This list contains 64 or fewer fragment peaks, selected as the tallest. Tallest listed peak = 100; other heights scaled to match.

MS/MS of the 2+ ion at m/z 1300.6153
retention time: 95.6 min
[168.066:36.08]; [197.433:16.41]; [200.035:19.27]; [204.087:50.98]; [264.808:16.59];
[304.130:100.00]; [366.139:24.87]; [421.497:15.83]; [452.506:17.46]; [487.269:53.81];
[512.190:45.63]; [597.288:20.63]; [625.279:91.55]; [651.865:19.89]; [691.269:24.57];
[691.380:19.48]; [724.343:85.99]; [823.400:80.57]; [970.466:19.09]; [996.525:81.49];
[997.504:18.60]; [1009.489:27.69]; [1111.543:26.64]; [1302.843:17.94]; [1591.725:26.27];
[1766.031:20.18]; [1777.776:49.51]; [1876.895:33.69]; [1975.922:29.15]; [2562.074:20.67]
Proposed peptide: DMQHLVVWTSEYDPLANNPGWK
Confidence in the match: good
Mods: none | Mass error: -0.2 ppm | Share of listed intensity explained: 52% | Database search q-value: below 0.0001 | Organism: Bos taurus | Observed mass: 2599.216 Da | Stretches of unproven order: D1-H4, T9-Y12, P14-N18, P19-K22
Annotation:
487.269  y4
512.190  b4
625.279  b5
724.343  b6
823.400  b7
996.525  y9
1009.489  b8
1111.543  y10
1591.725  y14
1876.895  y16
1975.922  y17

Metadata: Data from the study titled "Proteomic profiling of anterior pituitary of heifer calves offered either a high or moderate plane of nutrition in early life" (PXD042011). Species: Bos taurus. The enzyme used for digestion was trypsin. The spectra come from Q Exactive HF, and fragmentation was by HCD.